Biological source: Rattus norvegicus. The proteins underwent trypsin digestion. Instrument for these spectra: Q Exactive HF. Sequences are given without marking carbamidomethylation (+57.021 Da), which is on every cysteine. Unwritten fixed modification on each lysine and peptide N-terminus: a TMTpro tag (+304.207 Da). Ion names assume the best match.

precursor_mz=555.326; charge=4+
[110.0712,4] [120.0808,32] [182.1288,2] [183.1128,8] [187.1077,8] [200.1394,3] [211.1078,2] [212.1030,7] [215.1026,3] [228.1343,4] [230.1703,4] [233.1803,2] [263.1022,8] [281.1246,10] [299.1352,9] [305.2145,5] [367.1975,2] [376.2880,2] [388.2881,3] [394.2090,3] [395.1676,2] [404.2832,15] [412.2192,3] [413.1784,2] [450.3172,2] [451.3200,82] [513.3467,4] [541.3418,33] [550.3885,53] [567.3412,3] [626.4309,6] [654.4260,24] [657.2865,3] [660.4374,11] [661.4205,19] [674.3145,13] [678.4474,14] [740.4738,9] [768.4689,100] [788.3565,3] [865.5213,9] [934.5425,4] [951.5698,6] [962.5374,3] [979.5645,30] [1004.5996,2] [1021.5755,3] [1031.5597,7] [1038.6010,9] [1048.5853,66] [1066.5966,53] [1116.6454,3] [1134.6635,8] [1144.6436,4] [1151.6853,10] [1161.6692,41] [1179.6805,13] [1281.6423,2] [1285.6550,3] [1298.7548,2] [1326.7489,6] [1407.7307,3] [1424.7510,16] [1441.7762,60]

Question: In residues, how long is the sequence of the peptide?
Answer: It contains 14 residues.

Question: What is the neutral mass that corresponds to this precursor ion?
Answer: First m/z − 1.00728, then × 4: 2217.275 Da.

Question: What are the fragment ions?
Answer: imm. H at 110.07, imm. F at 120.08, int. DV-CO at 187.11, int. IN-CO at 200.14, int. NP at 212.10, int. DV at 215.10, int. IN at 228.13, int. FD at 263.10, int. PNS-H2O at 281.12, int. PNS at 299.14, whole tag at 305.21, a1 at 376.29, b1 at 404.28, int. PNSL at 412.22, int. NPNS at 413.18, y1 at 451.32, a2 at 513.35, b2 at 541.34, y2 at 550.39, a3 at 626.43, b3 at 654.43, y3-H2O at 660.44, y3-NH3 at 661.42, int. PNSLFD at 674.31, y3 at 678.45, a4 at 740.47, b4 at 768.47, b5 at 865.52, a6 at 951.57, b6-NH3 at 962.54, b6 at 979.56, a7 at 1038.60, b7-H2O at 1048.59, b7 at 1066.60, a8 at 1151.69, b8-H2O at 1161.67, b8 at 1179.68, a9 at 1298.75, b9 at 1326.75, b10-NH3 at 1424.75, b10 at 1441.78

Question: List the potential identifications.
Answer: VHINPNSLFDVQVK (confidence 0.99)

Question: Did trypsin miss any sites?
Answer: No missed cleavages.